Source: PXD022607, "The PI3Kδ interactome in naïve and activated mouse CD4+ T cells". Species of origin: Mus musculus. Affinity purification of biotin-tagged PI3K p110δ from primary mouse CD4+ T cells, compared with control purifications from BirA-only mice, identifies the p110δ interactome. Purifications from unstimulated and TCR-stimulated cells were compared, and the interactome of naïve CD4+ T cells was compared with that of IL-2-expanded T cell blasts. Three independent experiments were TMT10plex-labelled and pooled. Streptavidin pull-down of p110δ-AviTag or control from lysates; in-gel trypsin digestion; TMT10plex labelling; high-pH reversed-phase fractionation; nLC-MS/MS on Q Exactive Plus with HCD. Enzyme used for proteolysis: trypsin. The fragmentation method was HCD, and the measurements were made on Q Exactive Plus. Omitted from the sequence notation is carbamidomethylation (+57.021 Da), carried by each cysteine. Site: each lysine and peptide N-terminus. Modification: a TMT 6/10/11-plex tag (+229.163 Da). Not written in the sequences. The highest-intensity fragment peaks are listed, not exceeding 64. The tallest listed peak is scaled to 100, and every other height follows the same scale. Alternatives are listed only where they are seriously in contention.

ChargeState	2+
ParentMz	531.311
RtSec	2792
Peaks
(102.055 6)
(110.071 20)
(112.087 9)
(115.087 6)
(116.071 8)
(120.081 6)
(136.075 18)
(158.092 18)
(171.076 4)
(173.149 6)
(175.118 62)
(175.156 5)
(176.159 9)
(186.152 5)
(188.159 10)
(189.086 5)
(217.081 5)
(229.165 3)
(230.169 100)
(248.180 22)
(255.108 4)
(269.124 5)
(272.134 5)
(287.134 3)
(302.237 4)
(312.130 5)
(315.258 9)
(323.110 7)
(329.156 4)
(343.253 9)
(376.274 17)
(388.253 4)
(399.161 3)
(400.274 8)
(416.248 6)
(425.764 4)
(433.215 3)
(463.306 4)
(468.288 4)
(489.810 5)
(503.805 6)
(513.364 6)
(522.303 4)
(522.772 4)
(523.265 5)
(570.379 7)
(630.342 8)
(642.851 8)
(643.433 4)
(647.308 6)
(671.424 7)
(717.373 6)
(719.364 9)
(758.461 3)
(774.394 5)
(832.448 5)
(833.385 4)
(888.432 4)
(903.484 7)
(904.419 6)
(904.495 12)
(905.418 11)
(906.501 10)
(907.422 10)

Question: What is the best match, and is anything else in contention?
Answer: LGLGTSER (prob. 99%)

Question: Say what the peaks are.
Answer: imm. E at 102.06 | imm. R-17 at 112.09 | y1-17 at 158.09 | y1 at 175.12 | intact tag at 230.17 | y2-17 at 287.13 | a1 at 315.26 | b1 at 343.25 | b2 at 400.27 | precursor-18^2 at 522.30 | b4 at 570.38 | a5 at 643.43 | b5 at 671.42 | y7 at 719.36 | b6 at 758.46

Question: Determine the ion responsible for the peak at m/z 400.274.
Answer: m/z 400.274 is due to b2, that is, the first 2 residues (LG), charge 1+.